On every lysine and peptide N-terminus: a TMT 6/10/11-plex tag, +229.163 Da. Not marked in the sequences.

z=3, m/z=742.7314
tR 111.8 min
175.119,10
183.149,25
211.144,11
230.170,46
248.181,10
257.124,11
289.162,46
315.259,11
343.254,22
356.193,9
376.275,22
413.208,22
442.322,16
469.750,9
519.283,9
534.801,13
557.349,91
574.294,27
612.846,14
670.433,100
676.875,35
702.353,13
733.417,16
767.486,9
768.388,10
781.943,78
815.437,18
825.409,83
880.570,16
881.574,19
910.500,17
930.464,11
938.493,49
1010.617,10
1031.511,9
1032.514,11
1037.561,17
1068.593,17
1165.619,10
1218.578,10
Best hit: LVDLPLEGETDLQGLDNR 0.99
PTMs: only the fixed ones
Error: -0.8 ppm
Matched intensity: 49%
Bonds covered: 13 of 17
From protein: FI12406p (l(2)05287, Q9VIG1)
Position in protein: 1041-1058
Order taken from the database: E7-E9, G14-D16
Assigned peaks: 175.119 = y1 +R | 289.162 = y2 +N | 574.294 = y5 +GLD | 702.353 = y6 +Q | 815.437 = y7 +L | 930.464 = y8 +D | 1031.511 = y9 +T | 343.254 = b1 +L | 442.322 = b2 +V | 557.349 = b3 +D | 670.433 = b4 +L | 767.486 = b5 +P | 880.570 = b6 +L | 315.259 = a1 | 183.149 = internal LP-CO | 211.144 = internal LP | 230.170 = cleaved tag

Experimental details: Source organism: Drosophila melanogaster. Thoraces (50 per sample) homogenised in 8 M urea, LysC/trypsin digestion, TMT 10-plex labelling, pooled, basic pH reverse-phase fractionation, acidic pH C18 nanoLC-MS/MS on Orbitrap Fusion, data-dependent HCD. Conditions of this sample: run type: fraction series; strain: w1118; material: thorax (skeletal muscle), male; mixed conditions: age 1 week and 8 weeks; fraction: 12. Proteolytic enzyme: trypsin. Measured on Orbitrap Fusion (HCD).